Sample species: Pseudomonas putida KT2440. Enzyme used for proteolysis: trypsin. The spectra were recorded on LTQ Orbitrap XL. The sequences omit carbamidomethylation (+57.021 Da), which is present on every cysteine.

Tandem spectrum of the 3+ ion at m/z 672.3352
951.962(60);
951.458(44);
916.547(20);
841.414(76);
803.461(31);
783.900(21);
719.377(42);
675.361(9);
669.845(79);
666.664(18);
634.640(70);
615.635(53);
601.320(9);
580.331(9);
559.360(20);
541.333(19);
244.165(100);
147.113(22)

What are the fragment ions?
{"y1": 147.11, "y5": 559.36, "y11^2+": 601.32, "y12^2+": 669.85, "y13^2+": 719.38, "y14^2+": 783.90, "y15^2+": 841.41, "y16^3+": 615.64, "y17^2+": 951.46, "y17^3+": 634.64, "prec-NH3^3+": 666.66, "y17^2+ isotope": 951.96}

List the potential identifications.
- LGYDEVHNARGEDGKNIK (highly likely, 90%)